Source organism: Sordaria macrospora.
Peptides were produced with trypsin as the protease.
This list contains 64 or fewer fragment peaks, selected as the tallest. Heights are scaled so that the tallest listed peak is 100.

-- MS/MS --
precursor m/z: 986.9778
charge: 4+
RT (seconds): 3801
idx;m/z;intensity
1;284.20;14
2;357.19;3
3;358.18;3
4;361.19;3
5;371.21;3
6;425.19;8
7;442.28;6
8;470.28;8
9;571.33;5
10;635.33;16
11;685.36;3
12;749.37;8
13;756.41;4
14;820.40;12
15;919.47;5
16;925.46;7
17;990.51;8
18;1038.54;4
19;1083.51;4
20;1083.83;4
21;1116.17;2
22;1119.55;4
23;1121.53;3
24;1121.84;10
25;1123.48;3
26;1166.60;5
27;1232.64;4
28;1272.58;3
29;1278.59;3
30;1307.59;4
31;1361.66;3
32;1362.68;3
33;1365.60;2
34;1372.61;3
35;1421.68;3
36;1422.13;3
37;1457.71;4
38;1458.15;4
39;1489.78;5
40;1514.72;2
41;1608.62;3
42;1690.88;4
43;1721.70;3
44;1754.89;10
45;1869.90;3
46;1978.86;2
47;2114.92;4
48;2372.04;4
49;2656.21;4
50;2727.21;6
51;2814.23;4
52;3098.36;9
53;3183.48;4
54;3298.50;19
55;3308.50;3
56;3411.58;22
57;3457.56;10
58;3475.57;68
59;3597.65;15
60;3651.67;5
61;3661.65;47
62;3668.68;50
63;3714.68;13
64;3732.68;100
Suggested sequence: IVAWLDENQQATREEYEDHQKELEAVANPIM(+15.99)MK
Confidence: tentative
Lower-ranked matches: IVAWLDENQQATREEYEDHQKELEAVANPIMM(+15.99)K - tentative
Too few site-determining ions to place the modification firmly.
Protein's organism: Sordaria macrospora
Observed mass: 3943.882 Da
Marked peaks (best match):
425.19 y3
635.33 y5
749.37 y6
820.40 y7
919.47 y8
990.51 y9
1119.55 y10
1232.64 y11
1361.66 y12
1489.78 y13
1754.89 y15
1869.90 y16
1121.53 y28^3+
3475.57 y29
3661.65 y30
3732.68 y31
284.20 b3
470.28 b4
361.19 y3-CH4SO
571.33 y5-CH4SO
685.36 y6-CH4SO
756.41 y7-CH4SO
3183.48 y27-CH4SO
3457.56 y29-H2O
3714.68 y31-H2O
442.28 a4
357.19 internal VAW
358.18 internal PIM(+15.99)
371.21 internal AWL